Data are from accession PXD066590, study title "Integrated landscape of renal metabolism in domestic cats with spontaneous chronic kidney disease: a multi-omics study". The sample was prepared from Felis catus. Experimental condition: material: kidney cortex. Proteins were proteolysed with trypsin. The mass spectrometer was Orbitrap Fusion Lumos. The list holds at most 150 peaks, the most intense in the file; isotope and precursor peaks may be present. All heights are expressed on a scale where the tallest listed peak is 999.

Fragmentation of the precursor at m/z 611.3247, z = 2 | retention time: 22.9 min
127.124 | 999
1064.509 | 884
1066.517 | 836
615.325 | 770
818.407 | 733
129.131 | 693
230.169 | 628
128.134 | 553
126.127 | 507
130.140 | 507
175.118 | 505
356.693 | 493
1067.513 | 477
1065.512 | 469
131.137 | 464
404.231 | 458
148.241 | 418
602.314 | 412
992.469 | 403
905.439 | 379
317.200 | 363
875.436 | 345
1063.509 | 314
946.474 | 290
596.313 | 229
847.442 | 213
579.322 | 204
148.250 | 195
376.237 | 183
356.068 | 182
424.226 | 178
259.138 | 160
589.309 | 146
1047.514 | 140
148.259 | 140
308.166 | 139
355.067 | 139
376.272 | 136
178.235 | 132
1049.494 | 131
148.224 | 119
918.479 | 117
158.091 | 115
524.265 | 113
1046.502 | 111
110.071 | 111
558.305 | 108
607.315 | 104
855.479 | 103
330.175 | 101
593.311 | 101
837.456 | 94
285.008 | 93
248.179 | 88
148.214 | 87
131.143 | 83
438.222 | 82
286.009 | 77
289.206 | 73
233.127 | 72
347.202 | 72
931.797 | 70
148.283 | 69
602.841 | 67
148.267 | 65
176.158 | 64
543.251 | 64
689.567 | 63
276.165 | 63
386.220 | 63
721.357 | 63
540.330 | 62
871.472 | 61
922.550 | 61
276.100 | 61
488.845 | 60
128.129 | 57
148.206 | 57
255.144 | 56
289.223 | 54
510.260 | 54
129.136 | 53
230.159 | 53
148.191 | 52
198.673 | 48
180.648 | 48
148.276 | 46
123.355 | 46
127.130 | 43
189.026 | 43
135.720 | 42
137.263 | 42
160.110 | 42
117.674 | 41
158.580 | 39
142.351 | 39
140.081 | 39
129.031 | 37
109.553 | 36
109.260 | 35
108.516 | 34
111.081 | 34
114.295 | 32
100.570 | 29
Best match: [TMT6plex]-SSPGGPYATR
Certainty: 99%
Modifications: a TMT 6/10/11-plex tag on the N-terminus
Chemical formula: C50[13C]4H85N14[15N]O17
Calculated monoisotopic mass: 1220.6352 Da
Error: -0.3 ppm
Backbone bonds with an ion: 9 of 9
Protein match: Vimentin (VIM, A0ABI7YXG4)
Protein positions: 55-64
Protein's organism: Felis catus
Observed mass: 1220.635 Da
Residues whose order the peaks leave open: none
What each peak is: 126.127: reporter ion | 127.124: reporter ion | 127.130: reporter ion | 128.129: reporter ion | 128.134: reporter ion | 129.131: reporter ion | 129.136: reporter ion | 130.140: reporter ion | 131.137: reporter ion | 131.143: reporter ion | 158.091: y1-NH3 | 175.118: y1 | 230.169: whole tag | 259.138: y2-NH3 | 276.165: y2 | 289.206: a1 | 317.200: b1 | 330.175: y3-NH3 | 347.202: y3 | 376.237: a2 | 386.220: b2-H2O | 404.231: b2 | 510.260: y4 | 543.251: int. PGGPYA | 558.305: b4 | 589.309: y5-H2O | 602.314: precursor-H2O^2+ | 607.315: y5 | 615.325: b5 | 721.357: y7 | 818.407: y8 | 847.442: a7 | 875.436: b7 | 905.439: y9 | 918.479: a8 | 946.474: b8 | 1047.514: b9